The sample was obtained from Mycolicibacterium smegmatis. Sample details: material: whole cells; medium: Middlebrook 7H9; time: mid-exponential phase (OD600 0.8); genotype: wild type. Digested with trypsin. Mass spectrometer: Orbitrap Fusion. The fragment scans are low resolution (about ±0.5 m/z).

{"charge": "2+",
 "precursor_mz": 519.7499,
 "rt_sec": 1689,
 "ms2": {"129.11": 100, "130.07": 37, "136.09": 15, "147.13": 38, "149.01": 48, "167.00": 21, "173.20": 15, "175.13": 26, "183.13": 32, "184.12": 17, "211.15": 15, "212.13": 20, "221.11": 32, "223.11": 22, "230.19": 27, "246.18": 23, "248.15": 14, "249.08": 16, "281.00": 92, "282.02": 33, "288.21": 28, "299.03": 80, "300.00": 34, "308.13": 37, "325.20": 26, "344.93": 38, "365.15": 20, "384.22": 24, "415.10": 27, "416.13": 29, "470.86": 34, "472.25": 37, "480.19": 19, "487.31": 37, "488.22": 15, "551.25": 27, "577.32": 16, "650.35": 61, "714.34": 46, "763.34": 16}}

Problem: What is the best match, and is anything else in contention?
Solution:
1. NPLYADAM[Oxidation]K | confident

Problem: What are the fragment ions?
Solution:
* 147.13 = y1
* 365.15 = y3
* 480.19 = y4
* 551.25 = y5
* 714.34 = y6
* 212.13 = b2
* 325.20 = b3
* 129.11 = y1-H2O
* 308.13 = b3-NH3
* 136.09 = imm(Y)

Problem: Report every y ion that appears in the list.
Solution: y1, y3, y4, y5 and y6.